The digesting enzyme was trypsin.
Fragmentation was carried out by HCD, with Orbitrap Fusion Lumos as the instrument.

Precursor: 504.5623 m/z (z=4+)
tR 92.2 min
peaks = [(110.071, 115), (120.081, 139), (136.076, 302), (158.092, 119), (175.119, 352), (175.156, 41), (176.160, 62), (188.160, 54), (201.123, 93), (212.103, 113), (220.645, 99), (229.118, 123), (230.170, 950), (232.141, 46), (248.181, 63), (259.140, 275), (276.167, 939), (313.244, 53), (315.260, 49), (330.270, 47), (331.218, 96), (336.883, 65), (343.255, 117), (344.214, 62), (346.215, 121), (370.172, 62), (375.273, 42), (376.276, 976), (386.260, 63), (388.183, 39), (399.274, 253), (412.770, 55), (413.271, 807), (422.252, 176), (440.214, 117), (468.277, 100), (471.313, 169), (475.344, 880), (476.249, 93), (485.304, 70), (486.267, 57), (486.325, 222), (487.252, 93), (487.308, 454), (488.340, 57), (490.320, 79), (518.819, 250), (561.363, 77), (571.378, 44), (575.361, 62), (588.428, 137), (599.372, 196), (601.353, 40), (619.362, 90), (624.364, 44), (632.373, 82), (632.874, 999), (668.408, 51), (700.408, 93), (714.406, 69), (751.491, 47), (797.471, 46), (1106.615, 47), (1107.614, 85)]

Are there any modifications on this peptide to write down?
Yes, modified as follows: a TMT 6/10/11-plex tag on the N-terminus, a TMT 6/10/11-plex tag on K3 and a TMT 6/10/11-plex tag on K11.

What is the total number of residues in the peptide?
Its length is 11 residues.

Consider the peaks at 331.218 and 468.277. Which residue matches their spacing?
The difference is 137.059, which corresponds to histidine (H), residue mass 137.059.

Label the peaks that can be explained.
110.071	immonium H
136.076	immonium Y
201.123	LD-CO internal
212.103	PN internal
229.118	LD internal
230.170	tag ion
331.218	b1
346.215	b5^3
376.276	y1
413.271	b3^2
422.252	b7^3
440.214	PNLD internal
468.277	b2
475.344	y2
518.819	b5^2
575.361	b6^2
588.428	y3
624.364	b7-NH3^2
632.874	b7^2
714.406	b8^2
751.491	y4

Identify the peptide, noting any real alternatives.
[TMT6plex]-THK[TMT6plex]PNLDYIVK[TMT6plex] [99%]